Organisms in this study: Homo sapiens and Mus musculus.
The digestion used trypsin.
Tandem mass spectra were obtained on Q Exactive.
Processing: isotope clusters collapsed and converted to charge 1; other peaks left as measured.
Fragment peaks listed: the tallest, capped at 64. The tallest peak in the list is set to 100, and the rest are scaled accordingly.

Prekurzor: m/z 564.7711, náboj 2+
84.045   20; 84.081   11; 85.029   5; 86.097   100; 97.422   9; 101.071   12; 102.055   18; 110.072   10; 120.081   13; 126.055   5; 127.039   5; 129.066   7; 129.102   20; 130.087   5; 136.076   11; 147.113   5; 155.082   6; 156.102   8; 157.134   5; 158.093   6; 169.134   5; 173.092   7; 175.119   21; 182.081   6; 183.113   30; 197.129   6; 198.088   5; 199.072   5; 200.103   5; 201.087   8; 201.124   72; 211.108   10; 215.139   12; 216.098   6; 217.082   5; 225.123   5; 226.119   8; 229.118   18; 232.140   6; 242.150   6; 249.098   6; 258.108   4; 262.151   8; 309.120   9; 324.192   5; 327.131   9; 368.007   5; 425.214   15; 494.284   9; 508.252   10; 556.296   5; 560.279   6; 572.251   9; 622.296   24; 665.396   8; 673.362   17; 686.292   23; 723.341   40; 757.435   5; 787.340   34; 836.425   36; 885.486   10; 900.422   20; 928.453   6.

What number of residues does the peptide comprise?
Its length is 9 residues.

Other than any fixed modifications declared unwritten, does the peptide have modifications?
Yes, list oxidation on M6.

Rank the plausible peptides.
EVLTNM[Oxidation]YSR
Posterior probability: 0.99

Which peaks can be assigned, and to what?
84.045: imm E-H2O, 86.097: imm L/I, 102.055: a1+, 136.076: imm Y, 158.093: y1-NH3+, 175.119: y1+, 197.129: internal LT-H2O, 198.088: internal TN-H2O, 201.124: a2+, 211.108: b2-H2O+, 215.139: internal LT, 216.098: internal TN, 229.118: b2+, 262.151: y2+, 324.192: b3-H2O+, 425.214: y3+, 508.252: y4-CH4SO+, 572.251: y4+, 622.296: y5-CH4SO+, 686.292: y5+, 723.341: y6-CH4SO+, 787.340: y6+, 836.425: y7-CH4SO+, 900.422: y7+

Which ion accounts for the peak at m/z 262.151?
m/z 262.151 is identified as y2+, representing the last 2 residues (SR), charge 1+.